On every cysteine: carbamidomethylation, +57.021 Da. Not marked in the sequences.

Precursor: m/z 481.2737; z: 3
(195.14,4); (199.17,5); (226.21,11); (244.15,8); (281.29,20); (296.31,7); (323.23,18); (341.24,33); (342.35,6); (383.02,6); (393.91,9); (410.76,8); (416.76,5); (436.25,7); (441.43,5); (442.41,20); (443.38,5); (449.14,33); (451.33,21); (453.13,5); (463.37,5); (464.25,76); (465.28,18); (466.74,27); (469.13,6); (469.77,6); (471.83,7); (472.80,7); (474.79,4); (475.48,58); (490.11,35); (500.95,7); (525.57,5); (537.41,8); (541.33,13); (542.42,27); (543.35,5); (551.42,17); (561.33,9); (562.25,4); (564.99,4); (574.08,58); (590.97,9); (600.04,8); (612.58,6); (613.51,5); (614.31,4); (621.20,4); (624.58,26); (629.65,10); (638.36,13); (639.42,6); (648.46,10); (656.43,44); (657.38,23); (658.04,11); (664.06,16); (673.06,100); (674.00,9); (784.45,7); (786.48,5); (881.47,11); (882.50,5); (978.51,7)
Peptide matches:
1) PPTPAPPKDVTPPK, probability 99%
Modifications: none
Molecular formula: C67H108N16O19
Calculated mass: 1440.7977 Da
Precursor error: +1.1 ppm
Matched intensity: 82%
Bonds covered: 12 of 13
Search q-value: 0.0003
Precursor neutral mass: 1440.799 Da
Stretches of unproven order: P4-A5
Explained peaks:
* 673.06 = y13^2
* 464.25 = b5
* 574.08 = y11^2
* 475.48 = precursor-H2O^3
* 656.43 = y6
* 490.11 = y9^2
* 341.24 = y3
* 449.14 = y13^3
* 542.42 = b11-H2O^2
* 624.58 = y12^2
* 657.38 = y6+i
* 451.33 = b9^2
* 281.29 = b6^2
* 442.41 = y4 or b9-H2O^2
* 323.23 = y3-H2O
* 465.28 = b5+i
* 551.42 = b11^2
* 664.06 = y13-H2O^2
* 638.36 = y6-H2O
* 541.33 = y5
* 226.21 = y2-H2O
* 881.47 = y8
* 648.46 = b13^2
* 590.97 = b12-H2O^2
* 393.91 = b8^2
* 561.33 = b6
* 244.15 = y2
* 600.04 = b12^2
* 500.95 = b10^2
* 436.25 = a5
* 784.45 = y7
* 978.51 = y9
* 639.42 = y6-H2O+i
* 786.48 = b8
* 882.50 = y8+i
* 441.43 = y8^2
* 195.14 = b2
* 562.25 = b6+i

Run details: Sample details: run type: standard; material: synthetic tryptic peptide pool. Fragment spectra were generated by CID and measured on Orbitrap Fusion ETD. Fragments were measured at unit resolution, so match them within 0.5 m/z. Origin: chemical peptide synthesis.